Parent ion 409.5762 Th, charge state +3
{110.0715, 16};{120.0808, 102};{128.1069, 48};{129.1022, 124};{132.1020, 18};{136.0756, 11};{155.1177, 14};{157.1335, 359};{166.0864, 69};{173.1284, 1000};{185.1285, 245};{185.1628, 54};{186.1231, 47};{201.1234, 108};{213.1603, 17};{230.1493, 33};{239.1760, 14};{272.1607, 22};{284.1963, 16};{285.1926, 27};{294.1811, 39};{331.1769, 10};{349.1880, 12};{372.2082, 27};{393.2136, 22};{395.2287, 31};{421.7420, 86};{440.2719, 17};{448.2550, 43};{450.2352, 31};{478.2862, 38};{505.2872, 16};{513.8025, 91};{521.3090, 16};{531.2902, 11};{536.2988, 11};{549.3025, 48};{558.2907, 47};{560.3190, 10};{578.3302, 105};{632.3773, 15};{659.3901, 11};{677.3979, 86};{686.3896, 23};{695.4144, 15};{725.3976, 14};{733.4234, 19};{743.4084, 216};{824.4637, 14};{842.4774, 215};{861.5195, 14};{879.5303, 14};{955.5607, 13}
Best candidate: SIALVGKYTKF [almost certain, 99%]
Calculated mass: 1225.7071 Da; Error: -0.2 ppm; Share of listed intensity explained: 83%; Cleavages seen: 9 of 10; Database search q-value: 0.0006; Protein: CTP synthase 1 (CTPS1, P17812); Observed mass: 1225.707 Da; Residues the ladder does not order: S1-I2
Peak assignments:
{110.0715, 16} ?;{120.0808, 102} imm(F);{128.1069, 48} ?;{129.1022, 124} ?;{132.1020, 18} ?;{136.0756, 11} imm(Y);{155.1177, 14} ?;{157.1335, 359} int(IA-CO);{166.0864, 69} y1+;{173.1284, 1000} a2+;{185.1285, 245} int(IA);{185.1628, 54} int(LV-CO);{186.1231, 47} int(GK);{201.1234, 108} b2+;{213.1603, 17} int(LV);{230.1493, 33} int(TK);{239.1760, 14} ?;{272.1607, 22} b3+;{284.1963, 16} int(ALV);{285.1926, 27} int(VGK);{294.1811, 39} y2+;{331.1769, 10} ?;{349.1880, 12} int(GKY);{372.2082, 27} y6++;{393.2136, 22} int(KYT);{395.2287, 31} y3+;{421.7420, 86} y7++;{440.2719, 17} ?;{448.2550, 43} int(VGKY);{450.2352, 31} int(GKYT);{478.2862, 38} y8++;{505.2872, 16} y9-NH3++;{513.8025, 91} y9++;{521.3090, 16} int(KYTK);{531.2902, 11} ?;{536.2988, 11} ?;{549.3025, 48} ?;{558.2907, 47} y4+;{560.3190, 10} ?;{578.3302, 105} ?;{632.3773, 15} ?;{659.3901, 11} ?;{677.3979, 86} ?;{686.3896, 23} y5+;{695.4144, 15} ?;{725.3976, 14} y6-H2O+;{733.4234, 19} ?;{743.4084, 216} y6+;{824.4637, 14} y7-H2O+;{842.4774, 215} y7+;{861.5195, 14} ?;{879.5303, 14} ?;{955.5607, 13} y8+

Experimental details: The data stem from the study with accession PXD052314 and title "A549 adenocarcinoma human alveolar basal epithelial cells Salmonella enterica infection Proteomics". The study's record names Escherichia coli and Homo sapiens. The sample: strain: A549; material: cells. Keep in mind that nobody digested this sample with a protease before measuring it. Which instrument and fragmentation? Orbitrap Exploris 480 and HCD.